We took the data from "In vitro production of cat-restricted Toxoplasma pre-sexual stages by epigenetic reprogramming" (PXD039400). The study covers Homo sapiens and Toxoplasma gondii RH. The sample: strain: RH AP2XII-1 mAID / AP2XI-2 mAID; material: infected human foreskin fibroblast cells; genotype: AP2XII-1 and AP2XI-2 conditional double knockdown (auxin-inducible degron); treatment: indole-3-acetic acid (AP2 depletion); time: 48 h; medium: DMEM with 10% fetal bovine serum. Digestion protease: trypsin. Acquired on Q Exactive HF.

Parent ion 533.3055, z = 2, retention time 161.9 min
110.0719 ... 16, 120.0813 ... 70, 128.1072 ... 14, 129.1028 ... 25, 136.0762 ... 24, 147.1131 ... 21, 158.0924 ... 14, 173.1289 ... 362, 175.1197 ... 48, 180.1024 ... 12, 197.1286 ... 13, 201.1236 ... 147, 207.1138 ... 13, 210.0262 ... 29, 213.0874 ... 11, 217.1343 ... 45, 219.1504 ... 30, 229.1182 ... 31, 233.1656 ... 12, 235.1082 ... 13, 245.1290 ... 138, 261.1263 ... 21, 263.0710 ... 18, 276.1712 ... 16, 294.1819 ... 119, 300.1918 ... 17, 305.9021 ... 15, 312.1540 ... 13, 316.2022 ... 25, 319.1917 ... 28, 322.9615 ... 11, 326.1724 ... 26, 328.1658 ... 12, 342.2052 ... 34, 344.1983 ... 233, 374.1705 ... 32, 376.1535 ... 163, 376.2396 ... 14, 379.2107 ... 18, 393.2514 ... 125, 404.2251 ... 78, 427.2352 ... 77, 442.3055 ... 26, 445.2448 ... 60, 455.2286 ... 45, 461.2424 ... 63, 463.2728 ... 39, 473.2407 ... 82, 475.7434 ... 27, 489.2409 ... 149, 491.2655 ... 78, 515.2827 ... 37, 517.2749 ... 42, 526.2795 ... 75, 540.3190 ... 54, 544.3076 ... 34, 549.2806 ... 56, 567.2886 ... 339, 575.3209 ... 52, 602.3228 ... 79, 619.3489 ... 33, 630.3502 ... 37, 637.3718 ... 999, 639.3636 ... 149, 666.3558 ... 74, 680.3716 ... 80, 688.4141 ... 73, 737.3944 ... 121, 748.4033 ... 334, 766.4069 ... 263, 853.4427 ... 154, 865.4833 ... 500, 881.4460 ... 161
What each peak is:
147.1131: y(1) +K
294.1819: y(2) +F
393.2514: y(3) +V
540.3190: y(4) +F
637.3718: y(5) +P
319.1917: y(5)++
865.4833: y(7) +VE
201.1236: b(2) +SI
300.1918: b(3) +V
129.1028: y(1)-H2O
276.1712: y(2)-H2O
748.4033: y(6)-H2O
173.1289: a(2)
217.1343: int. PF-CO
229.1182: int. VE
245.1290: int. PF
326.1724: int. VEP
342.2052: int. IVE
344.1983: int. PFV
374.1705: int. EPF
473.2407: int. VEPF
491.2655: int. PFVF
120.0813: imm. F
Candidate peptides:
* SIVEPFVFK (high)
Calculated mass: 1064.5906 Da
Error: +5.5 ppm
Intensity explained: 54%
Bonds covered: 7 of 8
Neutral mass: 1064.596 Da
Order taken from the database: S1-I2
Likely co-fragmented peptide: LM(+15.99)DIIINSLYTQR, 3+, precursor 532.62. Ions: y(1) 175.1197, b(2) 261.1263, b(3) 376.1535, y(3) 404.2251, b(4) 489.2409, y(4) 567.2886, b(5) 602.3228, y(5) 680.3716, y(7) 881.4460